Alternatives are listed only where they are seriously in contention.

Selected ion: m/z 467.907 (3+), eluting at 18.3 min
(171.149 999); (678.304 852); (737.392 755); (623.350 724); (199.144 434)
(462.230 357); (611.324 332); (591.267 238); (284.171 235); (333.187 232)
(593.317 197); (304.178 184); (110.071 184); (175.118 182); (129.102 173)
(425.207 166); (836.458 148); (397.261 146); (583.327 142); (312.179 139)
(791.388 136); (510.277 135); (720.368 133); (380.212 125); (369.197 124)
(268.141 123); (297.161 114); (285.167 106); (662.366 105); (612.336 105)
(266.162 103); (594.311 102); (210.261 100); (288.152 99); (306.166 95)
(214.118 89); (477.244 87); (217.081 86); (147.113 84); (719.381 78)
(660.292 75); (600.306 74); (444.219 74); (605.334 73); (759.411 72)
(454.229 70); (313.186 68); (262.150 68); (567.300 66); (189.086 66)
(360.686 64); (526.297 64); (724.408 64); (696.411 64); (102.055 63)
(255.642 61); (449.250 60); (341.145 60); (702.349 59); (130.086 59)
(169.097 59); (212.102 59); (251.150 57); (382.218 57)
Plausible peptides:
1. QRPQTLSEEASR [99%]
Calculated mass: 1400.7008 Da
Matched intensity: 36%
Cleavages seen: 10 of 11
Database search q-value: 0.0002
Observed mass: 1400.699 Da
Explained peaks: immonium E (102.055) | y_1 (175.118) | b_4^2 (255.642) | y_2 (262.150) | b_2-17 (268.141) | b_2 (285.167) | b_5-18^2 (297.161) | b_5^2 (306.166) | y_3 (333.187) | b_3 (382.218) | y_4-18 (444.219) | y_4 (462.230) | b_4 (510.277) | a_5 (583.327) | y_5 (591.267) | b_5-18 (593.317) | b_5 (611.324) | y_6-18 (660.292) | y_6 (678.304) | a_6 (696.411) | b_6 (724.408) | y_7 (791.388)

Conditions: The digestion used trypsin. Spectra from Q Exactive HF.